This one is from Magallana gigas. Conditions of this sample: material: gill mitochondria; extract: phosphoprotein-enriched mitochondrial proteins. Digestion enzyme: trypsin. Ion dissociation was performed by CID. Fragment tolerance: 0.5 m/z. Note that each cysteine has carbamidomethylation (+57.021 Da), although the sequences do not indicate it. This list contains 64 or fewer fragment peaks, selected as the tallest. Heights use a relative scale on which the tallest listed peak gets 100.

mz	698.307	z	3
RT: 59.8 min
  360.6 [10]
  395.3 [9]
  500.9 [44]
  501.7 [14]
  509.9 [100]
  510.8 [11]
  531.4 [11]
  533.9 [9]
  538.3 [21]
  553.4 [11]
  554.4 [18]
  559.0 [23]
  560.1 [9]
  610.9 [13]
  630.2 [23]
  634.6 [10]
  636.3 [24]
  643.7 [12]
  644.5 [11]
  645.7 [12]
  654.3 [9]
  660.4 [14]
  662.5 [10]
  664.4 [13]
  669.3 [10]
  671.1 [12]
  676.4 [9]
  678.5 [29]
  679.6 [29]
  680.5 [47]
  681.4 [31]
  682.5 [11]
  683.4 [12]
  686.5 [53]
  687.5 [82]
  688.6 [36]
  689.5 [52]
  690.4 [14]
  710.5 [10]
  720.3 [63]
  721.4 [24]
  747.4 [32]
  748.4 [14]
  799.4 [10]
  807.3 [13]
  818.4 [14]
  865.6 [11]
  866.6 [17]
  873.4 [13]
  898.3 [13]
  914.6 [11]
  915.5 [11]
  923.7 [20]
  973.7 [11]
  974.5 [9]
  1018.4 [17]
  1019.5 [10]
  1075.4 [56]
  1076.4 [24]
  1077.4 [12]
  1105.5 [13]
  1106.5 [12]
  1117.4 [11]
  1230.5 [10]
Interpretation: DQHESIYSDPNSPPYDTK - confident
PTMs: none
Theoretical neutral mass: 2091.9021 Da
Explained intensity: 36%
Backbone bonds with an ion: 6 of 17
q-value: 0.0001
Measured neutral mass: 2091.899 Da
Order not shown by the fragments: D1-I6, S8-D9, P10-N11, P13-D16, T17-K18
Peak labels: 720.3 = y6 | 807.3 = y7 | 1018.4 = y9 | 509.9 = y9^2 | 610.9 = y11^2 | 710.5 = b6 | 873.4 = b7 | 1075.4 = b9 | 538.3 = b9^2 | 643.7 = b11^2 | 687.5 = b12^2 | 923.7 = b16^2 | 721.4 = y6 isotope | 1019.5 = y9 isotope | 1076.4 = b9 isotope